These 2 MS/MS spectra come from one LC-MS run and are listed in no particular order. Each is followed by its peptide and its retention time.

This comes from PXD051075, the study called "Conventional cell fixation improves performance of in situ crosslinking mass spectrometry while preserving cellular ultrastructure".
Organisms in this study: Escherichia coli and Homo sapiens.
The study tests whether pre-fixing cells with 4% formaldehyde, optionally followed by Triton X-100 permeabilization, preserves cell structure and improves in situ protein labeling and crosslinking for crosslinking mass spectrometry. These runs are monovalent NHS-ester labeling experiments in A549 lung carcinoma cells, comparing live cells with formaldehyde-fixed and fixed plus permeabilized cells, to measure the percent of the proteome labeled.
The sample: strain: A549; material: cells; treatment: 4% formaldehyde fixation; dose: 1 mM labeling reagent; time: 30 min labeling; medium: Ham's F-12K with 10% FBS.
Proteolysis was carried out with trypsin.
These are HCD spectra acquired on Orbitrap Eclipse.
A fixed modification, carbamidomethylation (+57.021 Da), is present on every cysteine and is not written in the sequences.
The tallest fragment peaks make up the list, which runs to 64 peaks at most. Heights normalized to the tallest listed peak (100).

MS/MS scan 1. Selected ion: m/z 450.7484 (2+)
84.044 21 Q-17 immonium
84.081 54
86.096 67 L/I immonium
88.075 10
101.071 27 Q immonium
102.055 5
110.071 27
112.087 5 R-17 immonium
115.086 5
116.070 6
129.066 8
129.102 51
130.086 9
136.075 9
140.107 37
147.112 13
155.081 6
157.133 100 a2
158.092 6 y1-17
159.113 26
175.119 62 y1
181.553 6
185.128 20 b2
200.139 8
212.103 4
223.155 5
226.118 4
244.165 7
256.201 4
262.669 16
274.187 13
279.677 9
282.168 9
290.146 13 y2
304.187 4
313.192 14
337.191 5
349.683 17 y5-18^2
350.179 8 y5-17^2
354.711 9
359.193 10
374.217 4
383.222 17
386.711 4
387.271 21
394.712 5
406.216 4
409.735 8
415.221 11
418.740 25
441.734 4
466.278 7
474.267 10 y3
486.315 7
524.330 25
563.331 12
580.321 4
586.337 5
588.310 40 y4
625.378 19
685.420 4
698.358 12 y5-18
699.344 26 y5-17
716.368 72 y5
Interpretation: AIQNK[+56.0262]DR
ID confidence: 0.90
Elution time: 15.3 minutes

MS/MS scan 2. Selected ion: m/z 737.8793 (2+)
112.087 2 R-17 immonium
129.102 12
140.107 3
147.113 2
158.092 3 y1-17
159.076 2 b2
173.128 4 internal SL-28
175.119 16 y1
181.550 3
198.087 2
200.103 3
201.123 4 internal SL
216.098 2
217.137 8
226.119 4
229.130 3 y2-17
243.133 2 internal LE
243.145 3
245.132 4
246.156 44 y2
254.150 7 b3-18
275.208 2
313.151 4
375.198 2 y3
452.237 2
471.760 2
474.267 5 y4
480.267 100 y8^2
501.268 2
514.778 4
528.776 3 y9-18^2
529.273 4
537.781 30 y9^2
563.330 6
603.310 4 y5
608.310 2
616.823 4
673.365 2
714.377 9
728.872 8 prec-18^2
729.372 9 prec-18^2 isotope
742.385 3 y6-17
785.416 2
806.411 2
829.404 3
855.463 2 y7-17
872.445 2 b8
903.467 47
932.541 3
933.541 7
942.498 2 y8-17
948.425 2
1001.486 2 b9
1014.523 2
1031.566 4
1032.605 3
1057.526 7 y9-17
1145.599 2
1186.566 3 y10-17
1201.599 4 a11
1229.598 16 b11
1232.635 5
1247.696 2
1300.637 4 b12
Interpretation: ASLEN[+0.9840]SLREVEAR
ID confidence: 0.99
Elution time: 59.8 minutes